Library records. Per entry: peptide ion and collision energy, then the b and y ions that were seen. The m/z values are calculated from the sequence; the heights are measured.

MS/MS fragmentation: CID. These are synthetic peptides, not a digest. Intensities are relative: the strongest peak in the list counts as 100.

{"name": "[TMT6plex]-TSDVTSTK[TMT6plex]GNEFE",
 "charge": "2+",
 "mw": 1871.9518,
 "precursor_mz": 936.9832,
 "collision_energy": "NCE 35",
 "mz_values": [331.218, 418.250, 533.277, 621.314, 632.345, 639.869, 668.380, 725.401, 733.393, 771.878, 789.922, 820.425, 863.457, 921.473, 952.494, 1053.541, 1140.573, 1241.621, 1278.731, 1335.752, 1340.690, 1455.716, 1542.749],
 "intensity_values": [4, 5, 76, 1, 12, 21, 9, 31, 13, 2, 100, 5, 72, 5, 6, 9, 14, 20, 1, 1, 40, 2, 7],
 "annotation": ["b1", "b2", "b3", "y9(2+)", "b4", "b8(2+)", "b9(2+)", "b10(2+)", "b5", "y12(2+)", "b11(2+)", "b6", "b12(2+)", "b7", "y6", "y7", "y8", "y9", "b8", "b9", "y10", "y11", "y12"]}

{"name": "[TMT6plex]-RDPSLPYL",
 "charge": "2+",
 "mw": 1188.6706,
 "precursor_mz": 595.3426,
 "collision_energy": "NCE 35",
 "mz_values": [295.165, 343.195, 386.271, 392.218, 399.737, 448.264, 501.298, 505.302, 529.795, 685.383, 689.387, 798.467, 1058.583],
 "intensity_values": [9, 7, 20, 47, 17, 21, 69, 7, 100, 3, 34, 42, 1],
 "annotation": ["y2", "b4(2+)", "b1", "y3", "b5(2+)", "b6(2+)", "b2", "y4", "b7(2+)", "b4", "y6", "b5", "b7"]}

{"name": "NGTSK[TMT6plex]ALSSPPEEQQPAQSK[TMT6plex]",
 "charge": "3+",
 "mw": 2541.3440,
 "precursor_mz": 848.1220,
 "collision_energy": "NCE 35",
 "mz_values": [376.276, 380.232, 444.261, 463.308, 508.290, 591.366, 662.403, 685.859, 699.875, 717.409, 734.386, 759.456, 764.396, 777.902, 788.446, 821.418, 828.426, 877.960, 887.515, 892.455, 901.530, 940.981, 976.500, 988.562, 1015.573, 1040.529, 1075.594, 1084.045, 1092.107, 1135.623, 1144.616, 1370.711, 1398.743, 1467.764, 1527.785, 1655.844, 1783.902],
 "intensity_values": [5, 4, 2, 9, 1, 8, 4, 2, 3, 4, 100, 86, 7, 9, 5, 8, 9, 2, 9, 44, 11, 1, 4, 14, 6, 7, 45, 2, 2, 1, 3, 3, 1, 3, 2, 2, 2],
 "annotation": ["y1", "y5(2+)", "y6(2+)", "y2", "y7(2+)", "y3", "y4", "y10(2+)", "b12(2+)", "b5", "y11(2+)", "y5", "b13(2+)", "y12(2+)", "b6", "y13(2+)", "b14(2+)", "y14(2+)", "y6", "b15(2+)", "b7", "b16(2+)", "b17(2+)", "b8", "y7", "b18(2+)", "b9", "b19(2+)", "y16(2+)", "y17(2+)", "y8", "y10", "b12", "y11", "b13", "b14", "b15"]}

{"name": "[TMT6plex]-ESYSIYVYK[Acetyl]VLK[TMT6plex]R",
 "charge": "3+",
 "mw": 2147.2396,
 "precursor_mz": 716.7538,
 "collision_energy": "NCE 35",
 "mz_values": [359.213, 372.768, 446.245, 457.821, 532.377, 539.353, 588.887, 609.308, 645.461, 670.419, 696.340, 702.866, 744.529, 770.477, 809.424, 852.008, 895.524, 914.635, 972.488, 987.571, 1071.556, 1077.698, 1176.767, 1234.619, 1339.830, 1404.725, 1503.793, 1539.946, 1616.877],
 "intensity_values": [38, 5, 9, 8, 13, 3, 1, 4, 10, 7, 18, 13, 14, 5, 41, 12, 100, 15, 28, 73, 13, 22, 9, 13, 4, 1, 3, 1, 13],
 "annotation": ["b1", "y4(2+)", "b2", "y5(2+)", "y2", "y6(2+)", "y7(2+)", "b3", "y3", "y8(2+)", "b4", "b9(2+)", "y4", "y10(2+)", "b5", "y11(2+)", "y12(2+)", "y5", "b6", "b12(2+)", "b7", "y6", "y7", "b8", "y8", "b9", "b10", "y10", "b11"]}

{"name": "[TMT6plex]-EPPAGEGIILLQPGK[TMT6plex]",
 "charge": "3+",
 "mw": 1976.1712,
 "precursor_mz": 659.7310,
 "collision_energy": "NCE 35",
 "mz_values": [329.708, 359.213, 376.276, 386.250, 433.297, 442.792, 499.334, 530.350, 553.318, 584.387, 624.355, 648.908, 681.377, 761.464, 771.493, 810.419, 867.441, 884.577, 980.525, 1093.609, 1206.693],
 "intensity_values": [1, 3, 14, 1, 6, 1, 2, 100, 1, 1, 5, 2, 1, 1, 6, 2, 6, 2, 9, 8, 2],
 "annotation": ["y4(2+)", "b1", "y1", "y5(2+)", "y2", "y6(2+)", "y7(2+)", "y3", "b3", "y9(2+)", "b4", "y10(2+)", "b5", "y13(2+)", "y5", "b6", "b7", "y6", "b8", "b9", "b10"]}